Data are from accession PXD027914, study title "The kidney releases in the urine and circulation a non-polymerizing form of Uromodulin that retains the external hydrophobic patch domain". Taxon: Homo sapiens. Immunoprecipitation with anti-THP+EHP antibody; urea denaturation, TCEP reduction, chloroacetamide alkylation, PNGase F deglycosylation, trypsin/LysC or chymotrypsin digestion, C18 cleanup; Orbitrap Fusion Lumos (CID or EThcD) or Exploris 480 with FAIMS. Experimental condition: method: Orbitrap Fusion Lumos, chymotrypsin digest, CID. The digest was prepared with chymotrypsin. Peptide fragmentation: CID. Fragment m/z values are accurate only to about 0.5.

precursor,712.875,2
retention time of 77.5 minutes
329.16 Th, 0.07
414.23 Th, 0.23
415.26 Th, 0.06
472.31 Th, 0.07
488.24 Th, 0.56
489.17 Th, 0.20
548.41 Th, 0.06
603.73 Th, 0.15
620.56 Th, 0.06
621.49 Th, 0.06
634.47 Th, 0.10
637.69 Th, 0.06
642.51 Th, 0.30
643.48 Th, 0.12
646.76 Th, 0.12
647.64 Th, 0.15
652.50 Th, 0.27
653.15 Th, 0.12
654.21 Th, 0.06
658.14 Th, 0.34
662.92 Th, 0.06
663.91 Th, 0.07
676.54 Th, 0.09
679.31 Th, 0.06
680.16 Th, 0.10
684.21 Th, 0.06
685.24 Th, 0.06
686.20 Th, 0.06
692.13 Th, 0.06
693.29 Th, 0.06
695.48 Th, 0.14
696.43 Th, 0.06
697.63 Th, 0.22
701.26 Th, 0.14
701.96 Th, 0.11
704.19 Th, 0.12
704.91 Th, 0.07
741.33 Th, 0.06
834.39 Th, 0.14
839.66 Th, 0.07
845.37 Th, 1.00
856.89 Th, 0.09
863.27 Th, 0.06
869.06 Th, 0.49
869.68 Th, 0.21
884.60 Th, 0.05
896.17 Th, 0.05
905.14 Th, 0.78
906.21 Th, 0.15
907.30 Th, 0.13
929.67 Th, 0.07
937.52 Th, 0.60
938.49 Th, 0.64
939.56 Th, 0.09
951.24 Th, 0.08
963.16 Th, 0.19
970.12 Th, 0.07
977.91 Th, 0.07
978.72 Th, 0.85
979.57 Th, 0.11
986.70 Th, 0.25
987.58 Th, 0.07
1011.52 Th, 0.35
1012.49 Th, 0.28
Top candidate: KWVPETPVPGSDL
Match probability: 0.90
PTMs: none
Elemental formula: C66H101N15O20
Intensity explained: 22%
Bond coverage: 3 of 12
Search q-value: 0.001
Source protein: Glypican-3 (GPC3, P51654)
Taxon: Homo sapiens
Assigned peaks: 488.24 (y5), 684.21 (y7), 1011.52 (y10), 414.23 (b3), 741.33 (b6), 937.52 (b8), 704.19 (p-18^2), 415.26 (b3 isotope), 489.17 (y5 isotope), 1012.49 (y10 isotope)